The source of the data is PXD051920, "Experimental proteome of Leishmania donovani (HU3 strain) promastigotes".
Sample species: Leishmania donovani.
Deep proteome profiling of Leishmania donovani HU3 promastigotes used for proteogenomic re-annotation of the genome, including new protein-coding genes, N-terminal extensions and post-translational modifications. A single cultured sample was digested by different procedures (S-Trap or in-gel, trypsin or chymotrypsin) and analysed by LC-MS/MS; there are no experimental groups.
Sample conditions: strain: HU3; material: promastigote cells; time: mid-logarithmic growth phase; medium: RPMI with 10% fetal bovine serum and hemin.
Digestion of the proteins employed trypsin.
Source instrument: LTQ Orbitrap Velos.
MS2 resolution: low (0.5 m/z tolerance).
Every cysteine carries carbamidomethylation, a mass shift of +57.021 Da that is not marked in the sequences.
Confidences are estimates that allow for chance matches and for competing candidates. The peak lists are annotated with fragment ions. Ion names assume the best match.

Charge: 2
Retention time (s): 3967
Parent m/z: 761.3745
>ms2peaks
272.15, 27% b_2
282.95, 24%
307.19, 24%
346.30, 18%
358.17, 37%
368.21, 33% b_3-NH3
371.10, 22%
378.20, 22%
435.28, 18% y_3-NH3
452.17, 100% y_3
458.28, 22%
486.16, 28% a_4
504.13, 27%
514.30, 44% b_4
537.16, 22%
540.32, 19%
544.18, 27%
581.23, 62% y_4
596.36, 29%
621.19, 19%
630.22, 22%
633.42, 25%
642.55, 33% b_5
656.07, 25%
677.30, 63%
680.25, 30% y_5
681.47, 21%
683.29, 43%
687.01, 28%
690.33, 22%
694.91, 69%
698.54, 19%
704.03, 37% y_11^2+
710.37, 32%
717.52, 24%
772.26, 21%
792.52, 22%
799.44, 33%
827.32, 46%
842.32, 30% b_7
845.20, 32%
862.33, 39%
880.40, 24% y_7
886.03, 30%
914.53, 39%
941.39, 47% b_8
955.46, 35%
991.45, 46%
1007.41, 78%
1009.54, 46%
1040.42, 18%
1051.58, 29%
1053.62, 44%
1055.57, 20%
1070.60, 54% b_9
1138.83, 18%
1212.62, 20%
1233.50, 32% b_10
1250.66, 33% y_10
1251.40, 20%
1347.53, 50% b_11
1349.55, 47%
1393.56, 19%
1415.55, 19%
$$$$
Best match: DRIEQEAVEYNR
Est. probability: 99%
Not ruled out: nothing close
PTMs: none; Chemical formula: C63H100N20O24; Monoisotopic mass: 1520.7219 Da; Explained intensity: 32%; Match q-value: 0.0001; Neutral mass: 1520.734 Da; Residues whose order the peaks leave open: I3-E4, E6-A7